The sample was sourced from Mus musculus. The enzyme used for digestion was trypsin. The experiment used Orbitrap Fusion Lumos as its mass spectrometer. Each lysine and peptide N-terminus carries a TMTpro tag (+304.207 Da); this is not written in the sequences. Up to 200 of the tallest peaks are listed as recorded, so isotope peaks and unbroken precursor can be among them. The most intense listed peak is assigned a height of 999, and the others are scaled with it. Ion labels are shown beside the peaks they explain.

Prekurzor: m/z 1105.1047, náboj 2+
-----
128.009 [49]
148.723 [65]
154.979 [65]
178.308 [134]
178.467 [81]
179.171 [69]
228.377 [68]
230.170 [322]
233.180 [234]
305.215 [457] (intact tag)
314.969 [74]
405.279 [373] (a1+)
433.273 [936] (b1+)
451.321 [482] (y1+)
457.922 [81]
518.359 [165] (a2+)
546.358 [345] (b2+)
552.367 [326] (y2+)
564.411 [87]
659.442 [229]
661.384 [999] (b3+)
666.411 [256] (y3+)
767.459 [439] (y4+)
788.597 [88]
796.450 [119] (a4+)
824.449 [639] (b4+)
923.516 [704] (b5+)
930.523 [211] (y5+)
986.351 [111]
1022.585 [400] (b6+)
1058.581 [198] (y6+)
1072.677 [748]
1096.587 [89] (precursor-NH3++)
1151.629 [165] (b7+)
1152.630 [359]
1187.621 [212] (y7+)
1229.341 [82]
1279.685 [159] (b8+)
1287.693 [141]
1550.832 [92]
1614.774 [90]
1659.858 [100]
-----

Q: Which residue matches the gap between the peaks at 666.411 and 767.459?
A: A difference of 101.048 is observed; it matches threonine (T), residue mass 101.048.

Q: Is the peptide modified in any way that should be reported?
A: Nope.

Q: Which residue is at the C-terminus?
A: Lysine, symbol K.

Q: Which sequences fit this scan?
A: QIDYVVEQYTNTK
Probability: 0.99

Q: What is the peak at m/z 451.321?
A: m/z 451.321, ion y1+, the last residue (K), charge 1+.

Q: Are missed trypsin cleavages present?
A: None.

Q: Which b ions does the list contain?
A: b1, b2, b3, b4, b5, b6, b7 and b8.